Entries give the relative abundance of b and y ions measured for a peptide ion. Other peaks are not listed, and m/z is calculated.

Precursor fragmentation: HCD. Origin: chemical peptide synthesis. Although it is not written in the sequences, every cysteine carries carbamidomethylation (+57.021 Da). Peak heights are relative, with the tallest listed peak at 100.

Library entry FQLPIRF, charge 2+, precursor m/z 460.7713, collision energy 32
266.67 : 7 [y4++] | 276.13 : 56 [b2] | 322.19 : 5 [y2] | 378.23 : 5 [b6++] | 389.22 : 3 [b3] | 435.27 : 3 [y3] | 532.32 : 100 [y4] | 645.41 : 86 [y5] |
755.46 : 2 [b6] | 773.47 : 12 [y6]

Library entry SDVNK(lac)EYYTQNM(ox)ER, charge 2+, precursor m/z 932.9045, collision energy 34
175.12 : 71 [y1] | 203.07 : 39 [b2] | 302.13 : 34 [b3] | 304.16 : 22 [y2] | 416.18 : 33 [b4] | 451.20 : 16 [y3] | 565.24 : 33 [y4] | 616.29 : 55 [b5] |
693.30 : 32 [y5] | 745.34 : 16 [b6] | 794.35 : 83 [y6] | 889.39 : 11 [y13++] | 957.41 : 90 [y7] | 1120.47 : 100 [y8] | 1249.52 : 72 [y9] | 1449.63 : 15 [y10]

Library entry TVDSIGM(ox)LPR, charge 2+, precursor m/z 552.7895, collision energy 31
201.12 : 35 [b2] | 272.17 : 10 [y2] | 316.15 : 16 [b3] | 385.26 : 5 [y3] | 403.18 : 5 [b4] | 532.29 : 3 [y4] | 589.31 : 57 [y5] | 702.40 : 14 [y6] |
789.43 : 26 [y7] | 904.46 : 100 [y8]

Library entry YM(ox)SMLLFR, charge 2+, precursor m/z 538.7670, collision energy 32
175.12 : 9 [y1] | 311.11 : 11 [b2] | 322.19 : 6 [y2] | 398.14 : 5 [b3] | 435.27 : 10 [y3] | 548.36 : 18 [y4] | 679.40 : 14 [y5] | 766.43 : 100 [y6] |
913.46 : 11 [y7]

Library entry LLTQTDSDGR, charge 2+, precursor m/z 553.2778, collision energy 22
227.18 : 60 [b2] | 232.14 : 11 [y2] | 328.22 : 16 [b3] | 347.17 : 2 [y3] | 389.67 : 4 [y7++] | 434.20 : 7 [y4] | 440.19 : 100 [y8++] | 456.28 : 6 [b4] |
496.74 : 13 [y9++] | 549.23 : 17 [y5] | 557.33 : 4 [b5] | 650.27 : 36 [y6] | 672.36 : 2 [b6] | 778.33 : 18 [y7] | 874.42 : 2 [b8] | 879.38 : 63 [y8] |
992.46 : 3 [y9]

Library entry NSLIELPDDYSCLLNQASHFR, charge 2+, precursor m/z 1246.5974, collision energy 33
175.12 : 29 [y1] | 202.08 : 43 [b2] | 315.17 : 100 [b3] | 322.19 : 7 [y2] | 428.25 : 32 [b4] | 459.25 : 14 [y3] | 546.28 : 9 [y4] | 557.29 : 26 [b5] |
617.32 : 13 [y5] | 670.38 : 7 [b6] | 859.42 : 22 [y7] | 972.50 : 14 [y8] | 1085.59 : 12 [y9] | 1245.62 : 8 [y10] | 1332.65 : 12 [y11] | 1495.71 : 17 [y12] |
1610.74 : 9 [y13] | 1822.82 : 51 [y15]